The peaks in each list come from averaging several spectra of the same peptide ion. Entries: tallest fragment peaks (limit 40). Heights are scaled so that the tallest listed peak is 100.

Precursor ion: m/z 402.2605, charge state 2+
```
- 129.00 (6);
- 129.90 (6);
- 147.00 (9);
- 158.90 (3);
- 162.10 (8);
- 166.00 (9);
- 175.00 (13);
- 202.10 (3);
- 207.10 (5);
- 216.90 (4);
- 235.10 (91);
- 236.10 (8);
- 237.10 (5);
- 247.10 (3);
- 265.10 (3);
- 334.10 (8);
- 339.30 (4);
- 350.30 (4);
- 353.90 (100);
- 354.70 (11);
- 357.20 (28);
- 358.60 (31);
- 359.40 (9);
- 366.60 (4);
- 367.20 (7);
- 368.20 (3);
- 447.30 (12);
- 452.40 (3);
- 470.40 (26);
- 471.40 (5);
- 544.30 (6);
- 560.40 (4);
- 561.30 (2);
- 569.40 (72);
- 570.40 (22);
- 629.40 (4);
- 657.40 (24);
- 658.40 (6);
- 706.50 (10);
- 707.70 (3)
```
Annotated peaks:
y1: 147.00
y3: 357.20
y4: 470.40
y5: 569.40
y6: 706.50
y6++: 353.90
b2: 235.10
b3: 334.10
b4: 447.30
b5: 544.30
b6: 657.40
y1-H2O: 129.00
y3-H2O: 339.30
a2: 207.10
a6: 629.40
y4 isotope: 471.40
y5 isotope: 570.40
b6 isotope: 658.40
Proposed peptide: PHVLPLK
Confidence in the match: near certain, 99%
Modified residues: none; Molecular formula: C39H66N10O8; Monoisotopic mass: 802.5065 Da; Intensity explained: 75%; Cleavages seen: 6 of 6; Organism: Schizosaccharomyces pombe

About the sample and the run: The sample was obtained from Schizosaccharomyces pombe. Fragmentation by CID. Fragment masses are of low resolution, good to about 0.5 m/z.